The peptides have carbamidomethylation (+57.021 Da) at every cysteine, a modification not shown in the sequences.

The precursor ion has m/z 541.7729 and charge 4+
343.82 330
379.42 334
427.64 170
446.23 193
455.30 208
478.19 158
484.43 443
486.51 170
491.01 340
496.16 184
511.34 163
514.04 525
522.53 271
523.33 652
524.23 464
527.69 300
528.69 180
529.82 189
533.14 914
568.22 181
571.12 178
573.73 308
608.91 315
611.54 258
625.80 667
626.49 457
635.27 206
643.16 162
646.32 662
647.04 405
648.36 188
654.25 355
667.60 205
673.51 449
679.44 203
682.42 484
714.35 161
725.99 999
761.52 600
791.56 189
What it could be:
1) GFKYFASLDNHMGIHIGEK (99%)
Formula: C99H146N26O27S
Calculated mass: 2163.0571 Da
Mass error: +2.5 ppm
Intensity explained: 40%
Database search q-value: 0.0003
Observed mass: 2163.062 Da
Stretches of unproven order: G1-F2, K3-Y4, H11-I14, I16-K19
Peak labels: y10+++ 379.42, y4 446.23, b4 496.16, y9++ 511.34, y10++ 568.22, y16+++ or b16+++ 611.54, y11++ 625.80, b5 643.16, y17+++ 654.25, b18+++ or y12-H2O++ 673.51, y6-NH3 679.44, y12++ 682.42, b6 714.35, y13++ 725.99, y14++ 761.52, b14++ 791.56

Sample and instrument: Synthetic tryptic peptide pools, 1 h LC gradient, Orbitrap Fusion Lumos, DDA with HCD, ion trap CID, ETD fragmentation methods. Recorded for this sample: run type: standard; material: synthetic tryptic peptide pool. Fragmented by CID. The fragment scans are low resolution (about ±0.5 m/z). No biological sample was used; the peptides were synthesised.